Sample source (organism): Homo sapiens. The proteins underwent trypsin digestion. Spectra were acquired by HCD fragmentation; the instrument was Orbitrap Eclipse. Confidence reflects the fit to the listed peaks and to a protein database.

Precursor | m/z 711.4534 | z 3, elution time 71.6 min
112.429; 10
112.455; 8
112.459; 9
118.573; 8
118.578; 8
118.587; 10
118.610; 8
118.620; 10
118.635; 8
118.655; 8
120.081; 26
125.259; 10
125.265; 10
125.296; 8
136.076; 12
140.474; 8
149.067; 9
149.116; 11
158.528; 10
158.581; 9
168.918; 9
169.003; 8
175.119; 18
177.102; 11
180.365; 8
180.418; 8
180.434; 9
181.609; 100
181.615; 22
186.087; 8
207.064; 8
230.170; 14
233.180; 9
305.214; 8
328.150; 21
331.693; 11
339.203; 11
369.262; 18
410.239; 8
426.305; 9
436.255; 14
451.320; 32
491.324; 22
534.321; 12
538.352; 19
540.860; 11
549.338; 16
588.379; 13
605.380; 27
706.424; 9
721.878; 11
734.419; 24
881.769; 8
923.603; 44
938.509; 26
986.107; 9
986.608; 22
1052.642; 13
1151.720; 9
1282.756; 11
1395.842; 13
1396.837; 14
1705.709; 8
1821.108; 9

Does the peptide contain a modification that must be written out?
Yes. Reportable: a TMTpro tag on the N-terminus and a TMTpro tag on K1.

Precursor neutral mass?
2131.338 Da, which is the difference m/z − 1.00728 multiplied by 3.

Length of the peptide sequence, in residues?
13 residues long.

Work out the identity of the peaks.
175.119 (y1 +R) | 923.603 (y8) | 1052.642 (y9 +E) | 1151.720 (y10 +V) | 1282.756 (y11 +M) | 1395.842 (y12 +L) | 369.262 (b1++ +[TMTpro]-K[TMTpro]) | 491.324 (b3++ +LM) | 540.860 (b4++ +V) | 605.380 (b5++ +E) | 339.203 (internal-PLQ) | 410.239 (internal-PLQA) | 305.214 (intact tag) | 1396.837 (y12 isotope)

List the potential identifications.
* [TMTpro]-K[TMTpro]LMVEPLQAILIR (confidence 0.99)

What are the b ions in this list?
b1, b3, b4 and b5.

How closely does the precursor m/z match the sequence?
Calculated m/z 711.4543 implies an error of -1.3 ppm.